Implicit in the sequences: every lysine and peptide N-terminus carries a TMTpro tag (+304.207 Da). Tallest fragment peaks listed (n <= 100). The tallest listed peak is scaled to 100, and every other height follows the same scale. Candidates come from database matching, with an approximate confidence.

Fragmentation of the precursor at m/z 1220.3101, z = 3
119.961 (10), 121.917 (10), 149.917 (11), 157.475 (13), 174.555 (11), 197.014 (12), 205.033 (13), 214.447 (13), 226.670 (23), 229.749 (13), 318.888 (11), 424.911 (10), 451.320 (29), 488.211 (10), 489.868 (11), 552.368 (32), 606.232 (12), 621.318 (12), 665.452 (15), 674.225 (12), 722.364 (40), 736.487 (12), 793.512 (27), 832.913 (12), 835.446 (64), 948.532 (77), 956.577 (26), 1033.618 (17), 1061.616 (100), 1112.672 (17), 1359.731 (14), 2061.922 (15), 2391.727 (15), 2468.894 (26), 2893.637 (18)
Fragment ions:
451.32: y1
552.37: y2
665.45: y3
736.49: y4
793.51: y5
956.58: y6
1112.67: y8
621.32: b3
722.36: b4
835.45: b5
948.53: b6
1061.62: b7
1359.73: b10
1033.62: a7
Ranked matches: {"DSNTILLPSNPGDVTSMVAQAMGVYGALTK": 0.90}
Molecular formula: C147[13C]14H266N36[15N]4O51S2
Mass error: -4.3 ppm
Matched intensity: 63%
Backbone bonds with an ion: 13 of 29
Order not fixed by the main ion series: D1-N3, P8-N10, P11-M22, G23-V24

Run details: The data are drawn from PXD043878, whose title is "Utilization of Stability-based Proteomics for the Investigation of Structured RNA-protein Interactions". The material is from Homo sapiens. Sample conditions: strain: LNCaP; material: nuclear lysate. Proteins were digested with trypsin. Instrument: Orbitrap Exploris 480; fragmentation: HCD.